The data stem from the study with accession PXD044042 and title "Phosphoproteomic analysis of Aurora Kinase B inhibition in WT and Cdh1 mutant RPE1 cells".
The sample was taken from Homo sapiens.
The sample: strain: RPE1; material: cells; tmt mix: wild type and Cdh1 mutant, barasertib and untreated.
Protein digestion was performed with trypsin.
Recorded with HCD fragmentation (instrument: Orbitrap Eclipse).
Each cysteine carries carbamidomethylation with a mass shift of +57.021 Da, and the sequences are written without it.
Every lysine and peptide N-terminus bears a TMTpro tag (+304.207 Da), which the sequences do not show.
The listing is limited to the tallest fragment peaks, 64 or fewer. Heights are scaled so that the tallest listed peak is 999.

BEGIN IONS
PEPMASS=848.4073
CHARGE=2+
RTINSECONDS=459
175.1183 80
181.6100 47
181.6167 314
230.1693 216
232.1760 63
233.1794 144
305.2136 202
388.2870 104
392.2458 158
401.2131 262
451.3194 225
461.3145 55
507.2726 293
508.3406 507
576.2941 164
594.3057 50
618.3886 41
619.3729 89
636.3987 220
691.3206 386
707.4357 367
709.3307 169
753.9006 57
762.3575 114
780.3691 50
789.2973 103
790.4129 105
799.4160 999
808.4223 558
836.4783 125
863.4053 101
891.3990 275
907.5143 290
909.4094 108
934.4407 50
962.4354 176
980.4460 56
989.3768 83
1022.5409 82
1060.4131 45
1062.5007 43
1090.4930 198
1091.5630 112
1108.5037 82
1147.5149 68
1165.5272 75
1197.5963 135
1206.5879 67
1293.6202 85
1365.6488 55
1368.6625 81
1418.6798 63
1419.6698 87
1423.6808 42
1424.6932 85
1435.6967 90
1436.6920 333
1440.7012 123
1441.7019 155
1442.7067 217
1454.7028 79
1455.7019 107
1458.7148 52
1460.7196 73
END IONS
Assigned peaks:
ion	m/z
y1	451.3194
y2	508.3406
y3	636.3987
y4	707.4357
y5	836.4783
y6	907.5143
y7	1022.5409
b1	392.2458
b2	507.2726
b4	789.2973
b6	989.3768
b7	1060.4131
y3-H2O	618.3886
y3-NH3	619.3729
y8-H3PO4	1091.5630
y9-H3PO4	1206.5879
b3-H3PO4	576.2941
b4-H3PO4	691.3206
b5-H3PO4	762.3575
b6-H3PO4	891.3990
b7-H3PO4	962.4354
b8-H3PO4	1090.4930
b9-H3PO4	1147.5149
precursor-H3PO4^2	799.4160
whole tag	305.2136
Peptide call: SDS[Phospho]DAEAQGK (confidence 0.99)
Chemical formula: C54[13C]14H113N14[15N]4O29P; Monoisotopic mass: 1694.8010 Da; Mass error: -0.5 ppm; Matched intensity: 54%; Cleavages seen: 9 of 9; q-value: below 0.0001; Source protein: 5'-AMP-activated protein kinase catalytic subunit alpha-1 (PRKAA1, Q13131); Protein's organism: Homo sapiens